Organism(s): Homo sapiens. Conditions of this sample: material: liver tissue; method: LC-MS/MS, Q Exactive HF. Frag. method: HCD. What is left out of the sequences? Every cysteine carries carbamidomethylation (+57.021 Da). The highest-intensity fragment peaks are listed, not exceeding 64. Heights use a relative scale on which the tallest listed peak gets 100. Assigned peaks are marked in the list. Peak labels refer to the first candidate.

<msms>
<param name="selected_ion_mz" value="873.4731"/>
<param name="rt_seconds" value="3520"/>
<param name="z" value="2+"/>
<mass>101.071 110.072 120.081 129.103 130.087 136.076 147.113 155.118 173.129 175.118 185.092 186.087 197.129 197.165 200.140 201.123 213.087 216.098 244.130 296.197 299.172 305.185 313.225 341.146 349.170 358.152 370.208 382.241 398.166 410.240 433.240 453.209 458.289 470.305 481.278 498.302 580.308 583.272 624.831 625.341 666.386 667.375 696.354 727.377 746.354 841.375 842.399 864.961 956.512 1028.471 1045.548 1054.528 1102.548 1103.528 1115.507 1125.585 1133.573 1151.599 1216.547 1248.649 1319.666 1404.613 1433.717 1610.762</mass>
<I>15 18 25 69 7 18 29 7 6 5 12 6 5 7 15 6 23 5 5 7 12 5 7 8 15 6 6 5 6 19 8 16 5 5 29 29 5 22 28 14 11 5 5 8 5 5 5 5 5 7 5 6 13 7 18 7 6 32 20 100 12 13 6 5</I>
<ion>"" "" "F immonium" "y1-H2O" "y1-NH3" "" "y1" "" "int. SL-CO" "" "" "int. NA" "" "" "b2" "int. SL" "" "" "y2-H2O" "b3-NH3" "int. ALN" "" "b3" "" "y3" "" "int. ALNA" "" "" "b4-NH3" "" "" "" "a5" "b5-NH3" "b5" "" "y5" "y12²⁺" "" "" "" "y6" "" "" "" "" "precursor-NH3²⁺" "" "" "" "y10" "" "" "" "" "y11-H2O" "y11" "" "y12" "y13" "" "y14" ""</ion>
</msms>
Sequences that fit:
  KALNAPPGTSLISFSDK | high, 99%
PTMs: none
Monoisotopic mass: 1744.9359 Da
Mass error: -2.5 ppm
Explained intensity: 61%
Bonds covered: 10 of 16
From protein: Alanine--glyoxylate aminotransferase (AGXT, P21549)
Residues: 209-225
Species: Homo sapiens
Measured neutral mass: 1744.932 Da
Residues the ladder does not order: K1-A2, G8-L11, S13-F14, S15-D16